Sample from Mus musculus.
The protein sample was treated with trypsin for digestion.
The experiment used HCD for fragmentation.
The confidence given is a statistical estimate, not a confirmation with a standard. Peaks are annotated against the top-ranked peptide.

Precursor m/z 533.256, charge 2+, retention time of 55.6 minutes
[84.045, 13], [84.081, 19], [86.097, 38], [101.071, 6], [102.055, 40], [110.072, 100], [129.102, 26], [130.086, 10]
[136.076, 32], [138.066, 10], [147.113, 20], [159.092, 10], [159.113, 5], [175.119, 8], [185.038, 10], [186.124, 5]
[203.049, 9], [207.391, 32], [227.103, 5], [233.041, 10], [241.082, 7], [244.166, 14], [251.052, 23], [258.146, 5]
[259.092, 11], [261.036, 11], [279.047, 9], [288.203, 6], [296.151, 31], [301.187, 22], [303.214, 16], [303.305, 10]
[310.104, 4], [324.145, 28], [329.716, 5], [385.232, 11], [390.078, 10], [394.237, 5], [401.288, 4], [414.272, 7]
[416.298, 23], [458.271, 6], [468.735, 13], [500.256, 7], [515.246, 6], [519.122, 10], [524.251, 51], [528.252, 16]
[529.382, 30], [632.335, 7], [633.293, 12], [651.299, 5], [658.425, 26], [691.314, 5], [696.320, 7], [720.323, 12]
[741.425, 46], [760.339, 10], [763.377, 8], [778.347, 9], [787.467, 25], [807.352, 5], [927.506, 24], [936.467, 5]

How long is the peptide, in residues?
Length: 8 residues.

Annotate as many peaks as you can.
y1	147.11
y2	303.21
y3	416.30
y4	529.38
y5	658.43
y5^2+	329.72
y6	787.47
y6^2+	394.24
y7	936.47
y7^2+	468.74
b2	279.05
y1-H2O	129.10
y1-NH3	130.09
y6-H2O^2+	385.23
b2-H2O	261.04
b3-H2O	390.08
b4-H2O	519.12
a1	102.06
a2	251.05
p-H2O^2+	524.25
imm(E-H2O)	84.05
imm(K-NH3)	84.08
imm(L/I)	86.10

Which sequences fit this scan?
EC(+45.99)EEIIRK
Confidence in the match: 99%
Not ruled out: n/a

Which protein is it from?
Fibrinogen beta chain (Fgb, Q8K0E8), residues 230 to 237.

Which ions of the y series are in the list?
y1, y2, y3, y4, y5, y6 and y7.

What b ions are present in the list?
b2.